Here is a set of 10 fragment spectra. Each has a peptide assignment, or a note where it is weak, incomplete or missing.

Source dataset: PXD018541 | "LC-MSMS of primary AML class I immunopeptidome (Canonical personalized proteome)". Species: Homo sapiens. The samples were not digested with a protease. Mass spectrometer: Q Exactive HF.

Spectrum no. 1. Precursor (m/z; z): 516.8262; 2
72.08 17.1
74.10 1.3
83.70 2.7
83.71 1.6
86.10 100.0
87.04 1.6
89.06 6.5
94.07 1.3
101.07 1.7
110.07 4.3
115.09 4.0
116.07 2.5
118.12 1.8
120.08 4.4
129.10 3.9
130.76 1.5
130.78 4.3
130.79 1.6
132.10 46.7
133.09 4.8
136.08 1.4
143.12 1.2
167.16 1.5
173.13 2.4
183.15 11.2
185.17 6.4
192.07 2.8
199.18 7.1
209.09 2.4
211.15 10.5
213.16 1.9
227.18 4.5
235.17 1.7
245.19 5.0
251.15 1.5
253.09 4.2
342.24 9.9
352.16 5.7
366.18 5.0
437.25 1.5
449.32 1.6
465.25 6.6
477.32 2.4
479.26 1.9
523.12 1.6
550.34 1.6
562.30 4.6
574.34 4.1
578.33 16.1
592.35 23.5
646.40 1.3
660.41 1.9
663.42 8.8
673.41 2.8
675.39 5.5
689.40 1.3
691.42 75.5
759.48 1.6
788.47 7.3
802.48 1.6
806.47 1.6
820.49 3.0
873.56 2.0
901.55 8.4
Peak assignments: imm(L/I) (86.10); b6 (691.42); y1 (132.10); b5 (592.35); imm(V) (72.08); int(PL-CO) (183.15); int(PL) (211.15); y3 (342.24); a6 (663.42); b8 (901.55); b7 (788.47); a2 (199.18); int(IHDV) (465.25); int(HDV) (352.16); y6-H2O (675.39); int(IHD) (366.18); y2 (245.19); b2 (227.18); imm(H) (110.07); int(HD) (253.09); b5-H2O (574.34); b6-H2O (673.41); b4 (477.32); a8 (873.56); int(LIHD) (479.26); a4 (449.32); int(IH) (251.15)
Top hit: ILIHDVPLL (very high)
Precursor neutral mass: 1031.638 Da

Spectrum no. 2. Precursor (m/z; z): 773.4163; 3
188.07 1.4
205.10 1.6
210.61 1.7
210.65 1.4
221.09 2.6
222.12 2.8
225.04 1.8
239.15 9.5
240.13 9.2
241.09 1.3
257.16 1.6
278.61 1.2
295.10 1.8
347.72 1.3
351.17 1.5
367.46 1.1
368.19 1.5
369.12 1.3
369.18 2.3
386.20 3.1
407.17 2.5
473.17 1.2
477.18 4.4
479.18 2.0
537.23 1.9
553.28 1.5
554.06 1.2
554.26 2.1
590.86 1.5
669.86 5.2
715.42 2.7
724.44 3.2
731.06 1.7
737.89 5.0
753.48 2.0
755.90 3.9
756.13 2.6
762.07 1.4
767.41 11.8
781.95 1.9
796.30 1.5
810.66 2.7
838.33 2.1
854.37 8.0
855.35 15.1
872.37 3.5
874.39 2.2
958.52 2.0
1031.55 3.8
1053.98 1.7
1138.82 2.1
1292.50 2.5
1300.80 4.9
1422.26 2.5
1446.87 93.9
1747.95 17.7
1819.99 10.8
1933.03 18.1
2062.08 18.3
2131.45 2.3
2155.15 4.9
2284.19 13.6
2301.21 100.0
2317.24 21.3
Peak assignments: y13 (1446.87); y19 (2062.08); y18 (1933.03); y16 (1747.95); b8-NH3 (855.35); parent-H2O^3 (767.41); b2-H2O (239.15); b2-NH3 (240.13); b8-H2O (854.37); b20-NH3 (2155.15); y19^2 (1031.55); b8 (872.37); b3 (386.20); y13-NH3^2 (715.42); b3-NH3 (369.18); b5-NH3 (554.26); y6 (753.48); y18-NH3^2 (958.52); b2 (257.16); b5-H2O (553.28); b3-H2O (368.19)
Top hit: QKENAGEDPGLARQAPKPRKQ (high)
Precursor neutral mass: 2317.227 Da

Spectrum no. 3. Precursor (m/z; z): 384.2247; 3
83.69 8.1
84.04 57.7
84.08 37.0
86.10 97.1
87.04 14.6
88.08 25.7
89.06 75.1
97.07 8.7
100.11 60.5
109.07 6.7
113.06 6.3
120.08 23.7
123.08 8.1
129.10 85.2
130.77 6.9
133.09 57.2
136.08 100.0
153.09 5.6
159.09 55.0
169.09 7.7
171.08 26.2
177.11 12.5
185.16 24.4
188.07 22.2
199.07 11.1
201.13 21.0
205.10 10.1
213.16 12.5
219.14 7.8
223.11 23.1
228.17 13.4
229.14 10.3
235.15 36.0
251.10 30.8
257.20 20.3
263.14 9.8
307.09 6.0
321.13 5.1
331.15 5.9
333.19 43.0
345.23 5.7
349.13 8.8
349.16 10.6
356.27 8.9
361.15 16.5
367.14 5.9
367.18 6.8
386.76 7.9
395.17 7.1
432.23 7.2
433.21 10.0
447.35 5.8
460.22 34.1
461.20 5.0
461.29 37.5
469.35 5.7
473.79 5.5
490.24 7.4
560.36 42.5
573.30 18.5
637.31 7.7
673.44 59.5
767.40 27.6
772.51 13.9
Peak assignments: imm(Y) (136.08); imm(L/I) (86.10); y5 (673.44); imm(Q-NH3) (84.04); imm(W) (159.09); y2 (333.19); y4 (560.36); y3 (461.29); imm(K-NH3) (84.08); b4-H2O (460.22); b5-H2O (573.30); b3-H2O (361.15); y6 (772.51); b2-NH3 (199.07); y1 (205.10); int(VKK) (356.27); y6^2 (386.76); int(LVKK) (469.35); b8^2 (473.79); b4-NH3 (461.20)
Top hit: QSYVLVKKW (very high)
Precursor neutral mass: 1149.652 Da

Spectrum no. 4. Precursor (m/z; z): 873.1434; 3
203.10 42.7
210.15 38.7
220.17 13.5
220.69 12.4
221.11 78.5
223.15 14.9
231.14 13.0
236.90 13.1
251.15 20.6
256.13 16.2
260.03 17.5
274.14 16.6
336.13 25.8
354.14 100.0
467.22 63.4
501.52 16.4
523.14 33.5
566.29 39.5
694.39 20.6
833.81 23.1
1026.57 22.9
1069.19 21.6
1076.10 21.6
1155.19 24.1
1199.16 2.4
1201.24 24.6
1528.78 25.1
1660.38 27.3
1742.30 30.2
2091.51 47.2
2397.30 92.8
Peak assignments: b3 (354.14); b22 (2397.30); y2 (221.11); b4 (467.22); y2-H2O (203.10); b5 (566.29); b3-H2O (336.13); y19^2 (1026.57); y20^2 (1076.10); b6 (694.39); int(HL) (251.15); y3-H2O (274.14); int(HL-CO) (223.15); b22^2 (1199.16)
Top hit: TDHLVKTHTRVSVQRTQAPAVATT (low)
Precursor neutral mass: 2616.408 Da

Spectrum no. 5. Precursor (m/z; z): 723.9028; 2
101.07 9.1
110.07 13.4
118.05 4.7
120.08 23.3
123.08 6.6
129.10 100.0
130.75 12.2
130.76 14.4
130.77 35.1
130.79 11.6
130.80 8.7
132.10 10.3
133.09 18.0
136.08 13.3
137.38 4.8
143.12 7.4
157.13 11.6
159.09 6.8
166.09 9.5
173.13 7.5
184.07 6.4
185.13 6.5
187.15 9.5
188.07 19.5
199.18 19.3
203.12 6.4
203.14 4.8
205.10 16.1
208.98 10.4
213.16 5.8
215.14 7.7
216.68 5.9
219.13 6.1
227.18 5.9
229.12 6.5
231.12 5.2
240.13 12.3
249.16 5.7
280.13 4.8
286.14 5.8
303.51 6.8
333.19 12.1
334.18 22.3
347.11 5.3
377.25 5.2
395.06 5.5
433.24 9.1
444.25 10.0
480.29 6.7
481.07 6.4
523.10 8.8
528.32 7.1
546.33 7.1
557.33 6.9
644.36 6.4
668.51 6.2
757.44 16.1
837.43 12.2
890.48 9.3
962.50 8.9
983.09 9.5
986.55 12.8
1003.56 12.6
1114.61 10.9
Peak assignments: b7 (757.44); y1 (205.10); b9 (986.55); y8 (1003.56); y2 (333.19); b10 (1114.61); b4 (444.25); y7 (890.48); imm(Q) (101.07); b5 (557.33); imm(W) (159.09); b6 (644.36)
Top hit: KSLDLSITQQKW (very high)
Precursor neutral mass: 1445.791 Da

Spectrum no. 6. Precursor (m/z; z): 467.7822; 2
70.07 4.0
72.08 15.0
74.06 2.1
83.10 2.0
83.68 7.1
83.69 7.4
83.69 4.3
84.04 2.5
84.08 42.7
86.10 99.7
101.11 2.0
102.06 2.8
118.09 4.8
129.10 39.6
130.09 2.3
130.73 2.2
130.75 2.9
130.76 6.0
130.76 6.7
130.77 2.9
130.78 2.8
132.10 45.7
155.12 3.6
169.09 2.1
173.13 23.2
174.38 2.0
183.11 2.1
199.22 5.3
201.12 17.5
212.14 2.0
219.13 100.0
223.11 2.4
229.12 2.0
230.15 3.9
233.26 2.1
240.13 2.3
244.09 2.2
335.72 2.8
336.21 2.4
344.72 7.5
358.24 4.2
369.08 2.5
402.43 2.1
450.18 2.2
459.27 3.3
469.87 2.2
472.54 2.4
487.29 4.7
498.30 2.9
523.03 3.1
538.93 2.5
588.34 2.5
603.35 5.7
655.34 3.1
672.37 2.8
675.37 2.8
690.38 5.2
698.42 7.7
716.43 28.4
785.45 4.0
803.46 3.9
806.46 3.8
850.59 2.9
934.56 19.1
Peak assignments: y2 (219.13); imm(L/I) (86.10); y1 (132.10); imm(K-NH3) (84.08); b7 (716.43); parent (934.56); y2-H2O (201.12); b7-H2O (698.42); b6 (603.35); b3 (358.24); b8-H2O (785.45); b8 (803.46); b2 (230.15); y8 (806.46); parent-NH3^2 (459.27); b5-H2O (498.30); imm(T) (74.06); a1 (101.11); b2-H2O (212.14)
Top hit: KTKASSISL (very high)
Precursor neutral mass: 933.550 Da

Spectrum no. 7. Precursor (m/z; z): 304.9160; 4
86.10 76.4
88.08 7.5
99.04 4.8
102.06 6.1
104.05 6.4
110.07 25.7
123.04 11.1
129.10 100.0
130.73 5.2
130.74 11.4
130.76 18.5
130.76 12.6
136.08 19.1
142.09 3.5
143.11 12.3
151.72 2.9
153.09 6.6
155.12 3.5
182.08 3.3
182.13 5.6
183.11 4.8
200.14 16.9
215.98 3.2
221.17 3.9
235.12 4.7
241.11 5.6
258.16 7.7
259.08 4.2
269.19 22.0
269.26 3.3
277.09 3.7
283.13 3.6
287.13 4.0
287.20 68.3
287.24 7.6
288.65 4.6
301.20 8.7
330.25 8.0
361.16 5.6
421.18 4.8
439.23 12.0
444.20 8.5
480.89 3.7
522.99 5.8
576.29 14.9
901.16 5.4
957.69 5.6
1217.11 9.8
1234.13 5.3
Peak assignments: imm(L/I) (86.10); imm(H) (110.07); imm(Y) (136.08); b2 (200.14); y4 (576.29); y3 (439.23); y7-NH3^2 (444.20); imm(E) (102.06); b2-H2O (182.13); b2-NH3 (183.11); y4^2 (288.65); y2 (283.13); y1 (182.08)
Top hit: KALQEAHRTY (very high)
Precursor neutral mass: 1215.635 Da

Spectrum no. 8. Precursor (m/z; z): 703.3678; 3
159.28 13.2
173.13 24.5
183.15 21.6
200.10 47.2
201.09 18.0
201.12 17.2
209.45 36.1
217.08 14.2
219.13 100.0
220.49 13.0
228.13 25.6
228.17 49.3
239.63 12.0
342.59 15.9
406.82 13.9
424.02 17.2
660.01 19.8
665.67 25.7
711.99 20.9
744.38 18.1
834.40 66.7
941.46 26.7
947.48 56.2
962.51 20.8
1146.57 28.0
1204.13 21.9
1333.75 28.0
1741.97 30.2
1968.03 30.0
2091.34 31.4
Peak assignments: y2 (219.13); b7 (834.40); b8 (947.48); b2 (228.17); b10 (1146.57); y9 (962.51); y2-H2O (201.12)
Top hit: VKAQYEDIAQKSKAEAESL (high)
Precursor neutral mass: 2107.082 Da

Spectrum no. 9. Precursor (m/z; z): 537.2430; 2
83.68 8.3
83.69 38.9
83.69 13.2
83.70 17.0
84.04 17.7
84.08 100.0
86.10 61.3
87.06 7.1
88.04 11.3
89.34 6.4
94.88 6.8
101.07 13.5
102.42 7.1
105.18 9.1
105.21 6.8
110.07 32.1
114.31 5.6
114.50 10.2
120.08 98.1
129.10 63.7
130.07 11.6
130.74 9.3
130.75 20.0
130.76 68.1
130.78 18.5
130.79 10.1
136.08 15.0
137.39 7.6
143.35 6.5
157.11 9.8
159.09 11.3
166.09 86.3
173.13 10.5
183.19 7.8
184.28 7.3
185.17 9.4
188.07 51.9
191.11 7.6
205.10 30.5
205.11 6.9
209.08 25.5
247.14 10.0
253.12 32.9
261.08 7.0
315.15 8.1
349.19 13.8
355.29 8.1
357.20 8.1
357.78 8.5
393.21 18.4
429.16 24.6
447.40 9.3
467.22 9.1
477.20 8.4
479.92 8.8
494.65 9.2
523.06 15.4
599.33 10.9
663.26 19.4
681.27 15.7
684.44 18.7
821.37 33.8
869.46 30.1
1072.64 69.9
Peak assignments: imm(K-NH3) (84.08); imm(F) (120.08); y1 (166.09); b7 (821.37); y2 (253.12); int(PDTD) (429.16); y6-H2O (663.26); b3 (393.21); y6 (681.27); imm(Y) (136.08); imm(D) (88.04); int(TYPD) (477.20)
Top hit: KTYPDTDSF (high)
Precursor neutral mass: 1072.471 Da

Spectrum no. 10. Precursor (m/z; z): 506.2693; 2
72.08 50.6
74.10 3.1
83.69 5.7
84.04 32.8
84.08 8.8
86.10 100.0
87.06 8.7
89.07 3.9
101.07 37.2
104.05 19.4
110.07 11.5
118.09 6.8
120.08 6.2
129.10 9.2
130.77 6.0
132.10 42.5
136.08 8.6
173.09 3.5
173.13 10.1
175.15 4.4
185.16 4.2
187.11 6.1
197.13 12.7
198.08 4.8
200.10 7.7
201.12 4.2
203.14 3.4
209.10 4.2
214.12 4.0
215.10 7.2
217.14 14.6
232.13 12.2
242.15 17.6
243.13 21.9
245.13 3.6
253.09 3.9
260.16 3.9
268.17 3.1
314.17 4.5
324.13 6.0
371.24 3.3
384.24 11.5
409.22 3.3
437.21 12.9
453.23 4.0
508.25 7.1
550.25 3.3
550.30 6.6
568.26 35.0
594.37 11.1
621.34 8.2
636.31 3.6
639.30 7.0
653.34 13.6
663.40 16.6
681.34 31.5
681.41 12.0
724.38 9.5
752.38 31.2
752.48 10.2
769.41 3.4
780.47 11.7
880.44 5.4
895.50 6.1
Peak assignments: imm(L/I) (86.10); y1 (132.10); imm(Q) (101.07); b5 (568.26); imm(Q-NH3) (84.04); b6 (681.34); b7 (752.38); y2-NH3 (243.13); imm(M) (104.05); y2-H2O (242.15); a2 (217.14); a6 (653.34); int(LAHD) (437.21); imm(H) (110.07); a7 (724.38); int(AQ) (200.10); int(AHD) (324.13); b8 (880.44); y3-NH3 (314.17); int(AH) (209.10); b4 (453.23); int(HD) (253.09); y2 (260.16); b2 (245.13); b5-H2O (550.25)
Top hit: MLAHDIAQL (very high)
Precursor neutral mass: 1010.524 Da